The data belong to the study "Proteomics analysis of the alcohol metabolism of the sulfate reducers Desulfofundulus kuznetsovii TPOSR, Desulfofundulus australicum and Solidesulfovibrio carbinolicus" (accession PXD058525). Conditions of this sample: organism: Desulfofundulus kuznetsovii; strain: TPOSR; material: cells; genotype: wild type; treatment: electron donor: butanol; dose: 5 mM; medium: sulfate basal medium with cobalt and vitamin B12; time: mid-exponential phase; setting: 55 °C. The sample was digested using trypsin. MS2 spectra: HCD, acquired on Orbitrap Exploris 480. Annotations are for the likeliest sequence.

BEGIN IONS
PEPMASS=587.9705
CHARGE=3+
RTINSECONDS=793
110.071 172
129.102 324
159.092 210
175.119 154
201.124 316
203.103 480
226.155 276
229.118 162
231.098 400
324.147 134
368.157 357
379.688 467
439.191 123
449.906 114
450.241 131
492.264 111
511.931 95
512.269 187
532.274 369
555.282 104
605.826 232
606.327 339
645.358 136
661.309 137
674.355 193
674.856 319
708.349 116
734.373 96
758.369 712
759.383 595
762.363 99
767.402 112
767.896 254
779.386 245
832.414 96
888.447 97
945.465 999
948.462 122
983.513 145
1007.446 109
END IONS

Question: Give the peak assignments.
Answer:
175.119	y1
532.274	y4
758.369	y6
379.688	y6^2
983.513	y8
492.264	y8^2
605.826	y11^2
674.355	y12^2
449.906	y12^3
767.402	y13^2
511.931	y13^3
229.118	b2
708.349	b6
779.386	b7
201.124	a2
110.071	Imm-H
159.092	Imm-W
450.241	y12^3 13C
606.327	y11^2 13C

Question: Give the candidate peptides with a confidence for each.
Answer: VEWHGVAPKPEEVER, probability 99%